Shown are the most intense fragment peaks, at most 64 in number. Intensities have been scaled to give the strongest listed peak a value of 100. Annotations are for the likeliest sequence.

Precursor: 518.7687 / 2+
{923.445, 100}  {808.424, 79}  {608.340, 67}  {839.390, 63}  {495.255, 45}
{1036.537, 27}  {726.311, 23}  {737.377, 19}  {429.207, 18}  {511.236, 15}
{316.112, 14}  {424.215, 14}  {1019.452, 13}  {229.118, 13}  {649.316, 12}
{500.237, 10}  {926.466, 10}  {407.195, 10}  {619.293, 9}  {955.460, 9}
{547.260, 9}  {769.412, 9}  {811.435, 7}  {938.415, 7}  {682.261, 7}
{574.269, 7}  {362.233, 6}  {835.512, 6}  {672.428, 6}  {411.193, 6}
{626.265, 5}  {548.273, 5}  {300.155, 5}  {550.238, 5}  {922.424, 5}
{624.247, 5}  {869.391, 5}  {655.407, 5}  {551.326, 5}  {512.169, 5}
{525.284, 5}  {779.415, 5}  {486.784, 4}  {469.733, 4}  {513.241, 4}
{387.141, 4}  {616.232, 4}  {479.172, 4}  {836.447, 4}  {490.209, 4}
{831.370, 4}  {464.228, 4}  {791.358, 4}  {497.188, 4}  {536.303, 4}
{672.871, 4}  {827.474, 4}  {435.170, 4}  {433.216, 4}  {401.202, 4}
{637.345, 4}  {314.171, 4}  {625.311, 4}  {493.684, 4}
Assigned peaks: 424.215: y3 +YNK; 495.255: y4 +A; 608.340: y5 +I; 737.377: y6 +E; 808.424: y7 +A; 923.445: y8 +D; 229.118: b2 +ID; 300.155: b3 +A; 407.195: y3-NH3; 314.171: int AEI; 316.112: int DAE
Peptide matches:
1. IDAEIAYNK	99%
Modifications: none | Calculated monoisotopic mass: 1035.5237 Da | Mass error: -0.8 ppm | Cleavages seen: 6 of 8 | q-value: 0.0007 | Observed mass: 1035.523 Da | Stretches of unproven order: Y7-K9

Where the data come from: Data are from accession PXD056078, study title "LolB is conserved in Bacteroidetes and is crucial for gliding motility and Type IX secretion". Sampled organism(s): Flavobacterium johnsoniae. For digestion, trypsin was used. The instrument in this experiment was timsTOF Pro.